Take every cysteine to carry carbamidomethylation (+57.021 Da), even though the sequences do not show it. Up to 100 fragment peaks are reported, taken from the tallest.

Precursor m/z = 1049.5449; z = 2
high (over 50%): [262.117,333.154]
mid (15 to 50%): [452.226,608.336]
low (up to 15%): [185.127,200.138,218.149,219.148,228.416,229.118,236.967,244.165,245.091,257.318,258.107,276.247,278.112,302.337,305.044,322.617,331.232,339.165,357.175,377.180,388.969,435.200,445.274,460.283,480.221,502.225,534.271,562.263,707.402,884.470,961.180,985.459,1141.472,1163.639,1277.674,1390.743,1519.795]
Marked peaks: y2 +AK at 218.149; y3 +L at 331.232; y4 +N at 445.274; y5 +Y at 608.336; y6 +V at 707.402; y10 at 1163.639; y11 +N at 1277.674; y12 +I at 1390.743; y13 +E at 1519.795; b2 +FN at 262.117; b3 +A at 333.154; b4 +F at 480.221; y2-H2O at 200.138; b2-NH3 at 245.091; b5-NH3 at 562.263; a4 at 452.226; internal LA at 185.127; internal VE at 229.118; internal EQ at 258.107; internal YN at 278.112; internal EIN-H2O at 339.165; internal EIN at 357.175; internal VYN at 377.180
What it could be: {"FNAFVEINAKEQVYNLAK": "99%"}
Mods: none
Molecular formula: C97H148N24O28
Monoisotopic mass: 2097.0895 Da
Share of listed intensity explained: 73%
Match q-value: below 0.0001
Protein match: Carbonic anhydrase 2 (Fjoh_4763, A5FAL3)
Neutral mass: 2097.075 Da
Order not fixed by the main ion series: F1-N2, A9-Q12, A17-K18

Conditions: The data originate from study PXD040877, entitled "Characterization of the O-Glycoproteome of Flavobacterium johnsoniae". Sample from Flavobacterium johnsoniae UW101. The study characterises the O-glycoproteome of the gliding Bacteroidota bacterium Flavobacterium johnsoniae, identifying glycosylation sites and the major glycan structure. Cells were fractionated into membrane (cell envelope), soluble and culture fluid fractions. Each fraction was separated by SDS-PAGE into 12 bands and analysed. The sample: strain: UW101; material: soluble fraction; extract: SDS-PAGE gel bands, trypsin digest. Proteolysis: trypsin. The experiment used Orbitrap Fusion Lumos as its mass spectrometer.